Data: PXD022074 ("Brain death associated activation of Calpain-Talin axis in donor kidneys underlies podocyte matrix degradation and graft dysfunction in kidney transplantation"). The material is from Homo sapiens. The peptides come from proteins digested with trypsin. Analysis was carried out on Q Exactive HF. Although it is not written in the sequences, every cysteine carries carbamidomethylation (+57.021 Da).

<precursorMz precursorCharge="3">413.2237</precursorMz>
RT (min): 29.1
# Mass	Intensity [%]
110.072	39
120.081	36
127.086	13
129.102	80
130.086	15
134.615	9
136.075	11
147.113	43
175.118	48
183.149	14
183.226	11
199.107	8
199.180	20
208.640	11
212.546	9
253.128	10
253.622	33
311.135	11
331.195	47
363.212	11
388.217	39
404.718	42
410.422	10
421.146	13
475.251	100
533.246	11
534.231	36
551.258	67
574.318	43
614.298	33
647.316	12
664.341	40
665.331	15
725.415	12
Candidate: QDHGLIVSGPSK
Posterior probability: 99%
Modifications: none; Formula: C53H88N16O18; Precursor mass error: +2.4 ppm; Protein: Cadherin-16 (CDH16, O75309); Taxon: Homo sapiens
Explained peaks: y1 (147.113), y3 (331.195), y4 (388.217), y5 (475.251), y6 (574.318), b5 (551.258), b6 (664.341), y1-18 (129.102), y1-17 (130.086), b4-17 (421.146), b5-18 (533.246), b5-17 (534.231), b6-17 (647.316), imm H (110.072)